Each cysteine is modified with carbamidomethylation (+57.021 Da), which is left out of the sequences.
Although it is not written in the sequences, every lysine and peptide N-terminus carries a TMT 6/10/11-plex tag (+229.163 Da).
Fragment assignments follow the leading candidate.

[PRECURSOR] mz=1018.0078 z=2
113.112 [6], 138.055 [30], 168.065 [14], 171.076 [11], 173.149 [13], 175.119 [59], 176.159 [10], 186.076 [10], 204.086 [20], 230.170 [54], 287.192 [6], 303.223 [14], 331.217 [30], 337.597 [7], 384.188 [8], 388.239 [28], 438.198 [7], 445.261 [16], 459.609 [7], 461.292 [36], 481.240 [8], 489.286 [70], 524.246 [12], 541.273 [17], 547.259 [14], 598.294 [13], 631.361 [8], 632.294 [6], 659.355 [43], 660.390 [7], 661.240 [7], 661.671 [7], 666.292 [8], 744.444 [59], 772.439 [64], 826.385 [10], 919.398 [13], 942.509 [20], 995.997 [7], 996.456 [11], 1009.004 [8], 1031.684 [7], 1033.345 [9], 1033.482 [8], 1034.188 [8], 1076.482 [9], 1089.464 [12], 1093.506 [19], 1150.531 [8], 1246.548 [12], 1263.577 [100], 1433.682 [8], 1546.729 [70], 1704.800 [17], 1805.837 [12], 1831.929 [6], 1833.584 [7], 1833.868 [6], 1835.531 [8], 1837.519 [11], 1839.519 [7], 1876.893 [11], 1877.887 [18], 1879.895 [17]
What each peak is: 175.119: y1, 541.273: y5, 598.294: y6, 826.385: y8, 996.456: y10, 1093.506: y11, 547.259: y11²⁺, 1150.531: y12, 1263.577: y13, 632.294: y13²⁺, 1433.682: y15, 1546.729: y16, 1704.800: y18, 331.217: b1, 388.239: b2, 489.286: b3, 659.355: b5, 772.439: b6, 942.509: b8, 524.246: y5-NH3, 1076.482: y11-NH3, 1246.548: y13-NH3, 303.223: a1, 461.292: a3, 631.361: a5, 744.444: a6, 1009.004: parent-H2O²⁺, 171.076: P(ox)G internal, 438.198: P(ox)GPP(ox)G internal, 230.170: whole tag
Peptide matches:
* TGTP(ox)GLP(ox)GPP(ox)GPMGPPGDR	likely
Measured neutral mass: 2034.001 Da

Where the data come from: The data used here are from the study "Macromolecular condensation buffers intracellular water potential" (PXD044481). The biological material was derived from Mus musculus. Experimental condition: material: primary lung fibroblasts; tmt channels: control, hypoosmotic, hyperosmotic, low temperature, high temperature (duplicates) mixed in one run. Enzyme used for proteolysis: trypsin. Mass spectrometer: Q Exactive. Fragmentation method: HCD.